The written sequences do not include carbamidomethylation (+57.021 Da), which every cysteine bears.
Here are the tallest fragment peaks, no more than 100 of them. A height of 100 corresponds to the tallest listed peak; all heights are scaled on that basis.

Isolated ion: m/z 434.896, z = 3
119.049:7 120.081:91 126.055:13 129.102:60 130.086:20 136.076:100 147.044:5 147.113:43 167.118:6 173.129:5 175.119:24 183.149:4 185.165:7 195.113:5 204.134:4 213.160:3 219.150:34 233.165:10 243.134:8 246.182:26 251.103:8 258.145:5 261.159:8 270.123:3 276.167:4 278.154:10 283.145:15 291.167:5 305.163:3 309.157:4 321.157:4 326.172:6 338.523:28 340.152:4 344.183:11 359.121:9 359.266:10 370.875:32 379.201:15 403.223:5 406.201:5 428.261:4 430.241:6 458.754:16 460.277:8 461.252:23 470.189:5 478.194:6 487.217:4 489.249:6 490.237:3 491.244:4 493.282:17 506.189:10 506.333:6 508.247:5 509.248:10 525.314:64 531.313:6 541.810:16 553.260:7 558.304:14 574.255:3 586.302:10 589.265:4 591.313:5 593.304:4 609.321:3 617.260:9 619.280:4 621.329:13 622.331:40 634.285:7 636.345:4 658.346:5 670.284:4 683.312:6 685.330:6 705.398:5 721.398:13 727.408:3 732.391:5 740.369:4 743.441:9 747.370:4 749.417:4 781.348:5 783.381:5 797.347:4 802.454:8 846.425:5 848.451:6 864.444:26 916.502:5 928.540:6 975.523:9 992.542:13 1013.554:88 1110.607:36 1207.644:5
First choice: YFKDENFIVK [99%]
Molecular formula: C63H91N13O17; Theoretical neutral mass: 1301.6656 Da; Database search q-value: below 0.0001
Matched peaks:
136.076  immonium Y
120.081  immonium F
129.102  y1-H2O
147.113  y1
246.182  y2
864.444  y7
130.086  y1-NH3
283.145  a2
992.542  y8
506.189  internal DENF
359.266  y3
359.121  internal DEN
975.523  y8-NH3
506.333  y4
732.391  y6-NH3
749.417  y6
797.347  b6
487.217  internal KDEN

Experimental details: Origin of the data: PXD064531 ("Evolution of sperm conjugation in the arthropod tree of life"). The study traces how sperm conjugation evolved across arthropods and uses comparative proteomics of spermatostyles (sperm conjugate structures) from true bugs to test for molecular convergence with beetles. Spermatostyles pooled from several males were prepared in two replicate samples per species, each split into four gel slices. Sample conditions: organism: Cuerna striata; material: spermatostyles (pooled from several males); extract: SDS-PAGE gel slice, in-gel tryptic digest; fraction: gel slice 3. Protease for the digest: trypsin. The instrument used was Orbitrap Fusion Lumos.